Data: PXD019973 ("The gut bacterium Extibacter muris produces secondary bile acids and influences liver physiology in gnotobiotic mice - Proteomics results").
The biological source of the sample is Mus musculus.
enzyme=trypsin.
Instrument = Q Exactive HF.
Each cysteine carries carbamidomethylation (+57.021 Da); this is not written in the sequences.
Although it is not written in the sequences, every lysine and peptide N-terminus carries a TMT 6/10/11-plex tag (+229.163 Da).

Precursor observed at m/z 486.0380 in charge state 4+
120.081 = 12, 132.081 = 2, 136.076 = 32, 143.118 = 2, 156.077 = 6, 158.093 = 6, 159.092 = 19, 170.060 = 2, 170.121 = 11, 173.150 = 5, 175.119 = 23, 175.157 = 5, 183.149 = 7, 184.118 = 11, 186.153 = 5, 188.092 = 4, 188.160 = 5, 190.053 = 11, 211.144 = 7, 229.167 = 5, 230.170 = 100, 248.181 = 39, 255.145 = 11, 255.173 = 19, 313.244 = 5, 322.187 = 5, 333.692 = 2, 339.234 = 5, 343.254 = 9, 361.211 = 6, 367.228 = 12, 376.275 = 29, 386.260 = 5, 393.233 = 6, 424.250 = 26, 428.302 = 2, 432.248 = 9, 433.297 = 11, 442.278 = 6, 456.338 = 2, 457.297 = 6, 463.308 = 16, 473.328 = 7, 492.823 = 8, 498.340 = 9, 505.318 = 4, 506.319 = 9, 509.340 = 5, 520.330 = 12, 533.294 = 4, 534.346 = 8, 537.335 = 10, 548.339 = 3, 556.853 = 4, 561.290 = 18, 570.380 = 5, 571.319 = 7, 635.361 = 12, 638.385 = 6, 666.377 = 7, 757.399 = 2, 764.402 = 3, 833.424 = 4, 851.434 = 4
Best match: HGIEYQEKPLLR
Reliability: 99%
Calculated monoisotopic mass: 1940.1249 Da
Intensity explained: 41%
Cleavages seen: 9 of 11
From protein: Acyl-CoA 6-desaturase (Fads2, Q9Z0R9)
Location: 410-421
Taxon: Mus musculus
Ions assigned: 136.076 (Imm-Y), 158.093 (y1-NH3+), 175.119 (y1+), 184.118 (b1++), 230.170 (whole tag), 333.692 (b4++), 339.234 (a1+), 367.228 (b1+), 424.250 (b2+), 428.302 (y5++), 492.823 (y6++), 498.340 (y4+), 509.340 (a3+), 537.335 (b3+), 548.339 (y7-NH3++), 556.853 (y7++), 638.385 (y8++), 666.377 (b4+)